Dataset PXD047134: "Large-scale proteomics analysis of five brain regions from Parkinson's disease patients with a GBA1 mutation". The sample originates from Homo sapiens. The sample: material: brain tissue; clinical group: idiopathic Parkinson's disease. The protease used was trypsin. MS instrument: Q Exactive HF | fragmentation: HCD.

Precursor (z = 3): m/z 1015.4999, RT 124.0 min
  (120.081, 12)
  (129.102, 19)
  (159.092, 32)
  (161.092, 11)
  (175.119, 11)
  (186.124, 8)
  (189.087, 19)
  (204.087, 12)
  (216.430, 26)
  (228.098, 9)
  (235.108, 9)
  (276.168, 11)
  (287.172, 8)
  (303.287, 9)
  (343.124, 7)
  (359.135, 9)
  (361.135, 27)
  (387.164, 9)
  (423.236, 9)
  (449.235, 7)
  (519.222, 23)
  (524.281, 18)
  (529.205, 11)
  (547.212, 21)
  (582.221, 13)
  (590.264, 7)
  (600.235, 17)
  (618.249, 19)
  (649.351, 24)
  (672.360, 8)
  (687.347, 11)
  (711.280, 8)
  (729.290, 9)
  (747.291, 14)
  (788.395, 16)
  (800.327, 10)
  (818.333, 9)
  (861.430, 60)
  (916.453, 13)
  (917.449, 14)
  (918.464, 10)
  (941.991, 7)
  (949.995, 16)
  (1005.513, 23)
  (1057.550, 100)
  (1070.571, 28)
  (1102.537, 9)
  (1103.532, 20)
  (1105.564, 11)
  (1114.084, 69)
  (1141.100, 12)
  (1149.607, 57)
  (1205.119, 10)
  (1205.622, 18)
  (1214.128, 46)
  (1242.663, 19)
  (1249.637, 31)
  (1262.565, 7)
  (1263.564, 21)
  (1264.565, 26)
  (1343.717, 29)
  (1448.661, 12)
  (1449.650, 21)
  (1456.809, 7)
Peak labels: 449.235 = y4, 649.351 = y6 +SL, 861.430 = y8 +PD, 1057.550 = y10 +PV, 1242.663 = y12 +GK, 1343.717 = y13 +T, 672.360 = y13 2+, 1456.809 = y14 +I, 949.995 = y18 2+, 1070.571 = y20 2+ +LQ, 1114.084 = y21 2+ +S, 1149.607 = y22 2+ +A, 1214.128 = y23 2+ +E, 1249.637 = y24 2+ +A, 189.087 = b2 +ST, 361.135 = b4 +GD, 547.212 = b5 +W, 618.249 = b6 +A, 747.291 = b7 +E, 818.333 = b8 +A, 129.102 = y1-H2O, 159.092 = y3-H2O 2+, 1005.513 = y19-NH3 2+, 1105.564 = y21-NH3 2+, 1141.100 = y22-NH3 2+, 1205.119 = y23-H2O 2+, 1205.622 = y23-NH3 2+, 228.098 = b3-H2O, 343.124 = b4-H2O, 529.205 = b5-H2O, 600.235 = b6-H2O, 729.290 = b7-H2O, 800.327 = b8-H2O, 161.092 = a2, 519.222 = a5, 186.124 = internal-GK, 287.172 = internal-TGK, 359.135 = internal-GDW, 387.164 = internal-WAE
Match: STGDWAEASLQQENAITGKPVPDSLNSTK
Estimated probability: 99%
Molecular formula: C129H206N36O49; Mass error: +1.5 ppm; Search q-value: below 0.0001; Taxon: Homo sapiens; Neutral mass: 3043.478 Da; Order taken from the database: S1-T2, G3-D4, L10-Q11, Q12-A15, G18-K19, P20-V21, P22-D23, S24-L25, N26-K29